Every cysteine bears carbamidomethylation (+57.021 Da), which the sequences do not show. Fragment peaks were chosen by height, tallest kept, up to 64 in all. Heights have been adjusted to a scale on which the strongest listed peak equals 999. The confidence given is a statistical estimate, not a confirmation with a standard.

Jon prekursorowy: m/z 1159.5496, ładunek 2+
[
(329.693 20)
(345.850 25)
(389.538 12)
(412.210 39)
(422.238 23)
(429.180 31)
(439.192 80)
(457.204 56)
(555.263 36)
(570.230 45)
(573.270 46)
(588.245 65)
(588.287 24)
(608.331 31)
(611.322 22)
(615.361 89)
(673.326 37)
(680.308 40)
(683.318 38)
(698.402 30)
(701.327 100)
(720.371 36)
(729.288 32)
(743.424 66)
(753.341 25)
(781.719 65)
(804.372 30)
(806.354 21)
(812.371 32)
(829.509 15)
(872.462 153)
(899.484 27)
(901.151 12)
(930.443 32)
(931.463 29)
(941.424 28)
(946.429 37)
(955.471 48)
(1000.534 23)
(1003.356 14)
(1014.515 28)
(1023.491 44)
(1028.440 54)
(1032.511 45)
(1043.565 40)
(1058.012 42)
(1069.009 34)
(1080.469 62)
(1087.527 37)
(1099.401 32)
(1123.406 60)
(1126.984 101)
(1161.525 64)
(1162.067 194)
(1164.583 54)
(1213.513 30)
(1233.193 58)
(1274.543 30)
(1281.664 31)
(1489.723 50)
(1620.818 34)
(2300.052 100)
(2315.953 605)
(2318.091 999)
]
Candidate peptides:
1) EQAQMLQTMQEQEQAAQGLR	strong, 90%
PTMs: none
Calculated monoisotopic mass: 2317.0791 Da
Precursor mass error: +2.4 ppm
Intensity explained: 42%
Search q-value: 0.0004
Observed mass: 2317.085 Da
Stretches of unproven order: E1-Q4, M9-E11, A15-R20
Labelled peaks: p 2318.091, y8 872.462, b6 701.327, y6 615.361, b4-H2O 439.192, y7 743.424, b5 588.245, b4 457.204, y13 1489.723, b5-H2O 570.230, b6-H2O 683.318, b8 930.443, b7-NH3 812.371, y16^2 931.463, y9 1000.534

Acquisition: Species of origin: Mus musculus. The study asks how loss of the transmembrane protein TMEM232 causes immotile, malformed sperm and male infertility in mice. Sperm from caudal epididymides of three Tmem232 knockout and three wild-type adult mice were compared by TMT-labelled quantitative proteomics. Proteins were proteolysed with trypsin. The mass spectrometer used for acquisition was timsTOF Pro. Multiply charged fragments may be listed at their singly charged m/z, since the data were charge-deconvoluted.